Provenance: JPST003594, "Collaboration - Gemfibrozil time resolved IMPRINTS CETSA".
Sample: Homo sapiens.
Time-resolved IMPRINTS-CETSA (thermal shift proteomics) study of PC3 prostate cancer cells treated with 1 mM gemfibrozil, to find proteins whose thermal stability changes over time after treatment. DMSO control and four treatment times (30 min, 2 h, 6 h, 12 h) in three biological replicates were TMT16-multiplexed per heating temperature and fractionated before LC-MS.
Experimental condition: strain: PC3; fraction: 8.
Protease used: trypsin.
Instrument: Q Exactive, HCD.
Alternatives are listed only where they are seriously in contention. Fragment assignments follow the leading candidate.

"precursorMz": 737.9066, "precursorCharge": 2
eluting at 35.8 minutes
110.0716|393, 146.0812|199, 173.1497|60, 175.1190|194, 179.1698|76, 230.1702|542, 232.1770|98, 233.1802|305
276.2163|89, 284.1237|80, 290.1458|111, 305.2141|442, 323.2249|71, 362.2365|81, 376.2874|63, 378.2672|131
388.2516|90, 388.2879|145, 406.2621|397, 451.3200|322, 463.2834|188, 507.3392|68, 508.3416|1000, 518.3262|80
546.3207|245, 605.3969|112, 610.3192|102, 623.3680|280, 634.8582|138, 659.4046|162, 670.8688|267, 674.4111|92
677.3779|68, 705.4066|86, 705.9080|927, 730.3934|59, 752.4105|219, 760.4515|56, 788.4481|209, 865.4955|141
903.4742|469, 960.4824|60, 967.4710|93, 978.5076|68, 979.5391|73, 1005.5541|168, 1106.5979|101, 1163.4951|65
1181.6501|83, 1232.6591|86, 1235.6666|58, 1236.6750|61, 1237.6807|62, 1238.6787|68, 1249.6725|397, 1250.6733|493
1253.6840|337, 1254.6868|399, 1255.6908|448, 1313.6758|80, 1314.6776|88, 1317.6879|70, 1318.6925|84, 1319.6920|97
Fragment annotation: y1 (451.32); y2 (508.34); y3 (623.37); y4 (752.41); y5 (865.50); b1 (406.26); b2 (463.28); b3 (610.32); b6 (967.47); y7-CH4SO (1005.55); b3-CH4SO (546.32); b4-CH4SO (659.40); b5-CH4SO (788.45); b6-CH4SO (903.47); a1 (378.27); precursor-CH4SO²⁺ (705.91); intact tag (305.21)
Rank 1: [TMTpro]-TGM[Oxidation]LEDGK[TMTpro]
Match confidence: 0.99
PTMs: a TMTpro tag on the N-terminus, oxidation on M3 and a TMTpro tag on K8
Molecular formula: C50[13C]14H109N11[15N]4O21S
Calculated mass: 1473.7994 Da
Explained intensity: 44%
Backbone bonds with an ion: 7 of 7
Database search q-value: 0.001
Stretches of unproven order: none